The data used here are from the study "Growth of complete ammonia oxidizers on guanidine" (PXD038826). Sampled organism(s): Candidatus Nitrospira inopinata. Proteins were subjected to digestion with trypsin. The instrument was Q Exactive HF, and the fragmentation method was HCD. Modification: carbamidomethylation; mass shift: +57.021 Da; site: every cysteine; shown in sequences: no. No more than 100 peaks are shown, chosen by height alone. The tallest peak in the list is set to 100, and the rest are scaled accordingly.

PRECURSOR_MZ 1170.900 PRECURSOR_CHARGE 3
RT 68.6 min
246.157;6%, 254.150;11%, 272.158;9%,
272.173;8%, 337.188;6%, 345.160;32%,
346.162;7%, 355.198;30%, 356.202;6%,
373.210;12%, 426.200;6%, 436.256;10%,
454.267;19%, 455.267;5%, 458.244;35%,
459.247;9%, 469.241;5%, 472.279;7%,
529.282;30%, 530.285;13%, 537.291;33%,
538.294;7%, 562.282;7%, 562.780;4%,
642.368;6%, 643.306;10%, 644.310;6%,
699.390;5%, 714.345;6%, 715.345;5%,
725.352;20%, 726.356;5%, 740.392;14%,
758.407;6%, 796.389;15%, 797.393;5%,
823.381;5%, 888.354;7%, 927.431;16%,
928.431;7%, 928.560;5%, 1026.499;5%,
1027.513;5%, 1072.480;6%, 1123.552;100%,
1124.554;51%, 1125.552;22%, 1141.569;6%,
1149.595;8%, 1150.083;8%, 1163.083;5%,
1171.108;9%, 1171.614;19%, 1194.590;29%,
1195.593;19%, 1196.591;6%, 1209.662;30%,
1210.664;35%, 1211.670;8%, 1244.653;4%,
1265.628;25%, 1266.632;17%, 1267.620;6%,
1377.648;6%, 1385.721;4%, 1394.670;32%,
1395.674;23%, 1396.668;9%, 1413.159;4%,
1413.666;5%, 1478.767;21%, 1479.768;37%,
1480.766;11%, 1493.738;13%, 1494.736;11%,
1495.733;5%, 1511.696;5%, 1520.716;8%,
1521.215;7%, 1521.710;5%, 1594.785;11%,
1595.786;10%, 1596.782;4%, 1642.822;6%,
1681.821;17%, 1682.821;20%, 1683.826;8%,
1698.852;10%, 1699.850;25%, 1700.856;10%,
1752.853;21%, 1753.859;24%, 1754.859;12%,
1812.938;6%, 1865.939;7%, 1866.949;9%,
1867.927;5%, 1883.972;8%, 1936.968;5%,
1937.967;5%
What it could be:
* TVATVSQASENDLEEAIASTVEAAPVMAGMPGHAR, 99%
Modified residues: none
Formula: C146H240N42O54S2
Matched intensity: 59%
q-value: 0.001
Protein: Lactaldehyde dehydrogenase (NITINOP_0497, A0A0S4KLY7)
Interpreted peaks:
1123.552	y11
1124.554	y11 M+1
537.291	y5
1394.670	y14
355.198	b4-H2O
1194.590	y12
1265.628	y13
1753.859	y18 M+1
1395.674	y14 M+1
1125.552	y11 M+2
1752.853	y18
1682.821	y17 M+1
725.352	y7
1195.593	y12 M+1
454.267	b5-H2O
1681.821	y17
1266.632	y13 M+1
927.431	y9
796.389	y8
740.392	b8-H2O
1493.738	y15
373.210	b4
1754.859	y18 M+2
1494.736	y15 M+1
1594.785	y16
254.150	b3-H2O
1595.786	y16 M+1
272.158	b3
1396.668	y14 M+2
1866.949	y19 M+1
1683.826	y17 M+2
562.282	y11²⁺
538.294	y5 M+1
928.431	y9 M+1
1865.939	y19
472.279	b5
246.157	y2
1377.648	y14-NH3
1196.591	y12 M+2
356.202	b4-H2O M+1
758.407	b8
455.267	b5-H2O M+1
1026.499	y10
1495.733	y15 M+2
726.356	y7 M+1
1511.696	y30-NH3²⁺
797.393	y8 M+1
1937.967	y20 M+1
1936.968	y20
562.780	y11²⁺ M+1
1596.782	y16 M+2